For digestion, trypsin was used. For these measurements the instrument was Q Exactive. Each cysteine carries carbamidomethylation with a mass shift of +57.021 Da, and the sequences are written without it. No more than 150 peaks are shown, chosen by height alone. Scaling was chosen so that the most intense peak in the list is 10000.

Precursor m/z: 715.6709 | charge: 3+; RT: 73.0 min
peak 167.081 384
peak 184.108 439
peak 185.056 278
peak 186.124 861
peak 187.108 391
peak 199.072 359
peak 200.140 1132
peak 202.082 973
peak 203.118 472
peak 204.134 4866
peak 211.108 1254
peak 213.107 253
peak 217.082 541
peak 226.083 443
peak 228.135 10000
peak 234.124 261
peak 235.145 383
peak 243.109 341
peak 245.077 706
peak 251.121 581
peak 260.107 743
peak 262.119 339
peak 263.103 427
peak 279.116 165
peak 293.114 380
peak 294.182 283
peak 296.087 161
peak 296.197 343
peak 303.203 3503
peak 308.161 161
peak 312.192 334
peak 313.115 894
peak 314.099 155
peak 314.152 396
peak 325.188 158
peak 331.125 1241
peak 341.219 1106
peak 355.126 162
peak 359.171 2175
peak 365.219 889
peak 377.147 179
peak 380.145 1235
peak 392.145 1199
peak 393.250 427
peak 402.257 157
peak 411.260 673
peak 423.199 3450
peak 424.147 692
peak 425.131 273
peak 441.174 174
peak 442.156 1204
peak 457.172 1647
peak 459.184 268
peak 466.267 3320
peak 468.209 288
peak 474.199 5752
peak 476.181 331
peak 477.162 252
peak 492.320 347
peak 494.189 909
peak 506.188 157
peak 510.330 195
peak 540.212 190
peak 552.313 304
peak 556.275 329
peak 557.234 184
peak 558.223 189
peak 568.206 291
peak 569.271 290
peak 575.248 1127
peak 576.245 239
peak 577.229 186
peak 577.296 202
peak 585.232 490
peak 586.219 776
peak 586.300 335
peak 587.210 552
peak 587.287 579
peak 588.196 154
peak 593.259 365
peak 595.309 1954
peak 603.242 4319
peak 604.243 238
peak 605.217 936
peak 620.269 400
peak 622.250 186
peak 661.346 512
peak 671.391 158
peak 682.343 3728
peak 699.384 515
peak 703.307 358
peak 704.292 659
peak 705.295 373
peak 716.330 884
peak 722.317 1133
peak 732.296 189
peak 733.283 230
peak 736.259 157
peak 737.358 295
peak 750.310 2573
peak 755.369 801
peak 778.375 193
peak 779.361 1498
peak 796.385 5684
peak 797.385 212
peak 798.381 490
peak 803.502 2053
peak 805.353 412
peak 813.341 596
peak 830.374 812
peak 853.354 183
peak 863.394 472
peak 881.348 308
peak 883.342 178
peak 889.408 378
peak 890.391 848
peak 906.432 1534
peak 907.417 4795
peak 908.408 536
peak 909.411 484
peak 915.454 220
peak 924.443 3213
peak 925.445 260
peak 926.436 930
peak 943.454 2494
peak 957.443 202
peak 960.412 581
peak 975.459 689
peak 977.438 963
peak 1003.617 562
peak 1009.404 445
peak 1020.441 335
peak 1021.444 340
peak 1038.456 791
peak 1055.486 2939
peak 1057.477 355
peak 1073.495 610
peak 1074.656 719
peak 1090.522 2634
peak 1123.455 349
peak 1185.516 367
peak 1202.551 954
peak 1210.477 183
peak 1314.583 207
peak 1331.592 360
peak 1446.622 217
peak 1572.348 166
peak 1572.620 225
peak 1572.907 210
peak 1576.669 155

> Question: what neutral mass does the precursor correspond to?
It is 2143.991 Da, since (m/z − 1.00728) × 3 gives that value.

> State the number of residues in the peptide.
Residues: 18.

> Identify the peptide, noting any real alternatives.
INIPNFDEFMQNSEYVGK
Match probability: 99%
Close rivals: none close

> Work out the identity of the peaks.
204.134 -> y2 +GK, 303.203 -> y3 +V, 466.267 -> y4 +Y, 595.309 -> y5 +E, 682.343 -> y6 +S, 796.385 -> y7 +N, 924.443 -> y8 +Q, 1055.486 -> y9 +M, 1202.551 -> y10 +F, 1331.592 -> y11 +E, 1446.622 -> y12 +D, 228.135 -> b2 +IN, 341.219 -> b3 +I, 552.313 -> b5 +PN, 699.384 -> b6 +F, 943.454 -> b8 +DE, 1090.522 -> b9 +F, 186.124 -> y2-H2O, 187.108 -> y2-NH3, 577.296 -> y5-H2O, 778.375 -> y7-H2O, 779.361 -> y7-NH3, 906.432 -> y8-H2O, 907.417 -> y8-NH3, 1038.456 -> y9-NH3, 1185.516 -> y10-NH3, 1576.669 -> y13-NH3, 211.108 -> b2-NH3, 1073.495 -> b9-NH3, 200.140 -> a2, 671.391 -> a6, 915.454 -> a8, 199.072 -> int(SE-H2O), 202.082 -> int(NS), 217.082 -> int(SE), 234.124 -> int(NF-CO), 243.109 -> int(QN), 245.077 -> int(DE), 251.121 -> int(FM-CO), 260.107 -> int(MQ), 262.119 -> int(NF), 263.103 -> int(FD), 279.116 -> int(FM), 293.114 -> int(EY), 313.115 -> int(NSE-H2O), 325.188 -> int(NIP), 331.125 -> int(NSE), 359.171 -> int(PNF), 377.147 -> int(NFD), 380.145 -> int(SEY), 392.145 -> int(FDE), 459.184 -> int(QNSE), 474.199 -> int(PNFD), 494.189 -> int(NSEY), 506.188 -> int(NFDE), 603.242 -> int(PNFDE), 750.310 -> int(PNFDEF), 604.243 -> int(PNFDE) isotope, 797.385 -> y7 isotope, 925.445 -> y8 isotope

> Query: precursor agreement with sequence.
Computed m/z 715.6701, giving +1.1 ppm error.

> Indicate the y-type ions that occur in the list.
y2, y3, y4, y5, y6, y7, y8, y9, y10, y11 and y12.

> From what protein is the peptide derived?
LysM domain protein (FUT82_15720, A0A0B7H2T3, Treponema phagedenis), residues 119 to 136.

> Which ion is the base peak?
m/z 228.135, ion b2, the first 2 residues (IN), charge 1+.